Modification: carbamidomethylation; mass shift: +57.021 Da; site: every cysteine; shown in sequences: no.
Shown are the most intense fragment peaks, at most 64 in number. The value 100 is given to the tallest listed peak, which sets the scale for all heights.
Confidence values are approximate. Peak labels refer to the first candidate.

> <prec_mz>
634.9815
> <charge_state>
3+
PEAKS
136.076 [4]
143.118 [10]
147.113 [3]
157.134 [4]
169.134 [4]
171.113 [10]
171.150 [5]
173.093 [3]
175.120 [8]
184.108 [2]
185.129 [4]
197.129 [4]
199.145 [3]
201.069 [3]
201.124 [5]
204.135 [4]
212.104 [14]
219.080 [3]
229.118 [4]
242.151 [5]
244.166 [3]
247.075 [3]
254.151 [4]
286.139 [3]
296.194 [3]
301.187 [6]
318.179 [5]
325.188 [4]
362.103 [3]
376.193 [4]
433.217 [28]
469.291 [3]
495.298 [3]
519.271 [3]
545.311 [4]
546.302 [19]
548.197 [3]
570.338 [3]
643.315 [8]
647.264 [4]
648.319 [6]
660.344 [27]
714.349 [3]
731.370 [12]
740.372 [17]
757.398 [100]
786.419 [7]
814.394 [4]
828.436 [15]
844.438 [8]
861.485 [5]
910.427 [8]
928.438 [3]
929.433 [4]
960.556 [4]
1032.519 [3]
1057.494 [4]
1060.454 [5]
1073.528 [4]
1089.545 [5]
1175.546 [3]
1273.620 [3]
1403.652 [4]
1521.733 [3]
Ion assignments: y(1) 175.120; y(3) 376.193; y(4) 433.217; y(5) 546.302; y(6) 660.344; y(7) 757.398; y(8) 828.436; y(10) 1032.519; y(11) 1089.545; b(2) 171.113; b(3) 242.151; b(9) 814.394; b(11) 928.438; y(6)-NH3 643.315; y(7)-NH3 740.372; b(4)-H2O 325.188; b(6)-H2O 495.298; b(11)-H2O 910.427; b(12)-H2O 1057.494; a(2) 143.118; int(LA-CO) 157.134; int(AT) 173.093; int(PN-CO) 184.108; int(LA) 185.129; int(PN) 212.104; int(LGD) 286.139
Peptide candidates: {"GLATGLGDEGGFAPNLGSNR": 0.99}
Calculated mass: 1901.9232 Da; Precursor mass error: -0.3 ppm; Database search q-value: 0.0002; Protein: Enolase (eno2, A0ABY3Z4Z2); Position in protein: 197-216; Organism: Streptomyces rimosus; Stretches of unproven order: G1-L2, T4-E9, S18-N19

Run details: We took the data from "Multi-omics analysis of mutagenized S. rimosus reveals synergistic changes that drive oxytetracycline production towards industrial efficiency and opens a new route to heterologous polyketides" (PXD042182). Sample origin: Streptomyces rimosus subsp. rimosus. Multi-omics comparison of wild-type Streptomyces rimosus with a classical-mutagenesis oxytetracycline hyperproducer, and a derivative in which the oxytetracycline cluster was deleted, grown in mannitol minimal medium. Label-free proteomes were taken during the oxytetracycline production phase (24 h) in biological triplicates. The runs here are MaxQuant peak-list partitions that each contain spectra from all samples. Sample details: material: cells. Digest: trypsin. The spectra were recorded on Q Exactive HF. Peaks come from MaxQuant's processed lists, in which most multiply charged fragments are given as 1+.